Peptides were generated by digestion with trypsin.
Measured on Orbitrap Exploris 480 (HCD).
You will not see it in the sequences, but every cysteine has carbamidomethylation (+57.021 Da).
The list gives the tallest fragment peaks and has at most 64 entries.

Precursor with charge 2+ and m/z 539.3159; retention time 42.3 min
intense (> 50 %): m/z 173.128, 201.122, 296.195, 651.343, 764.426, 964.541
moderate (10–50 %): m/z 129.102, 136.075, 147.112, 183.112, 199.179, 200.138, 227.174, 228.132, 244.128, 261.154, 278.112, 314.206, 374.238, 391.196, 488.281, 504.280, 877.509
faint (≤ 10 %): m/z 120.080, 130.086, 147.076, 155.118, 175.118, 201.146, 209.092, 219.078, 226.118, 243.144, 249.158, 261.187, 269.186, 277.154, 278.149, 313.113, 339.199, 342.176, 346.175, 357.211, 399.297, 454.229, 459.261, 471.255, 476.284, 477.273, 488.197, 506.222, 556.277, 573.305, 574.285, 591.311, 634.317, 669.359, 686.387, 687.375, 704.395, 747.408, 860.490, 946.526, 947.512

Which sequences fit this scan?
ISLLYNLNK [0.99]

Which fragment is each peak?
[(651.343, "y5"), (173.128, "a2"), (201.122, "b2"), (764.426, "y6"), (964.541, "y8"), (296.195, "b3-18"), (261.154, "y2"), (877.509, "y7"), (488.281, "y4"), (391.196, "internal LYN"), (278.112, "internal YN"), (374.238, "y3"), (129.102, "y1-18"), (314.206, "b3"), (199.179, "internal LL-28"), (136.075, "immonium Y"), (183.112, "b2-18"), (504.280, "internal LLYN"), (228.132, "internal NL"), (227.174, "internal LL"), (147.112, "y1"), (244.128, "y2-17"), (200.138, "internal NL-28"), (471.255, "y4-17"), (634.317, "y5-17"), (277.154, "internal LY"), (249.158, "internal LY-28"), (947.512, "y8-17"), (946.526, "y8-18"), (704.395, "b6"), (130.086, "y1-17"), (860.490, "y7-17"), (686.387, "b6-18"), (357.211, "y3-17"), (342.176, "internal NLN"), (243.144, "y2-18")]

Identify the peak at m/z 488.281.
You are looking at y4 at m/z 488.281, which corresponds to the last 4 residues (NLNK), charge 1+.

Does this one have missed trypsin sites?
No, none.